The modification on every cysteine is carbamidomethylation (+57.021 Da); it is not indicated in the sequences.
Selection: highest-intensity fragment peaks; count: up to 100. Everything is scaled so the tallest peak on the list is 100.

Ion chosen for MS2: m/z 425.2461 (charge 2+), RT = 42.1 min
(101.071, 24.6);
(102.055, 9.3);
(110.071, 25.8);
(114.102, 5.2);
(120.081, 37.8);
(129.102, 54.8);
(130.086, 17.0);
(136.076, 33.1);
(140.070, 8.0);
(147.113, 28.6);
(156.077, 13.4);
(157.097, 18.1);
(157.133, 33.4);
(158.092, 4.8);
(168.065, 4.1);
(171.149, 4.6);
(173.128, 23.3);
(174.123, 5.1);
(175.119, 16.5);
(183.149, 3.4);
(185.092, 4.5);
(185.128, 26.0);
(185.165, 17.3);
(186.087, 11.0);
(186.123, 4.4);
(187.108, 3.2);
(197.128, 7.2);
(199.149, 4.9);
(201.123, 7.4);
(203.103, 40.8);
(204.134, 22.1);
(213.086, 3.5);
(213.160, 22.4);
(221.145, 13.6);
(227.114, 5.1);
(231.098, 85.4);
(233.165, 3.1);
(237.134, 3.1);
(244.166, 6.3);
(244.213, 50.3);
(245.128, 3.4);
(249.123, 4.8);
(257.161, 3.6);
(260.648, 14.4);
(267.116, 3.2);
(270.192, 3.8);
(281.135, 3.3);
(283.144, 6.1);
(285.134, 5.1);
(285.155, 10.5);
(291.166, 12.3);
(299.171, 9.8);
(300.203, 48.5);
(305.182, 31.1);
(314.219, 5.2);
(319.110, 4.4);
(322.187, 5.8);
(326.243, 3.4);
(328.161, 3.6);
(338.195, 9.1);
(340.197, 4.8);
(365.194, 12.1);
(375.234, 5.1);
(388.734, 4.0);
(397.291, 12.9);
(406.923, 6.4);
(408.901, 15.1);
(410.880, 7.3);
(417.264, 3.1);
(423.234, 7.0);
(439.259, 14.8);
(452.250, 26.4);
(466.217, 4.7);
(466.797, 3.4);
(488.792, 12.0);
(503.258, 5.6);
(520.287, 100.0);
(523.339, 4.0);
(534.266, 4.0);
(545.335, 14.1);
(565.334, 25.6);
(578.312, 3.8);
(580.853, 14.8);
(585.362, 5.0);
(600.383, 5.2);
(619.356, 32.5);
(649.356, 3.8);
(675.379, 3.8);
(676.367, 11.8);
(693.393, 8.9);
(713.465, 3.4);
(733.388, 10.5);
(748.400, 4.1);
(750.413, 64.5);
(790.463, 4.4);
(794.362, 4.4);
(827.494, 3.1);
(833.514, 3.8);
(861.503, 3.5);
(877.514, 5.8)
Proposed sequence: VGQLFTGK, 0.99
PTMs: none | Chemical formula: C39H64N10O11 | Intensity explained: 31% | Protein's organism: Entamoeba histolytica | Order taken from the database: none
Fragment annotation: imm Q at 101.071, imm F at 120.081, a2 at 129.102, y1-NH3 at 130.086, y1 at 147.113, b2 at 157.097, y2-H2O at 186.123, y2-NH3 at 187.108, y2 at 204.134, a3 at 257.161, b3 at 285.155, internal GQL at 299.171, y3 at 305.182, y6-H2O^2+ at 338.195, y4 at 452.250, y5 at 565.334, y6-H2O at 675.379, y6-NH3 at 676.367, y6 at 693.393, y7-NH3 at 733.388, y7 at 750.413

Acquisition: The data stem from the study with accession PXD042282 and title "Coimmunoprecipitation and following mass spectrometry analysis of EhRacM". The sample material stems from Entamoeba histolytica HM-1:IMSS. Sample details: strain: HM-1:IMSS; material: trophozoites; genotype: HA-EhRacM overexpression; treatment: DSP crosslinking; medium: BIS medium; extract: anti-HA co-immunoprecipitation eluate. The protein sample was treated with trypsin for digestion. MS instrument: Orbitrap Fusion Lumos.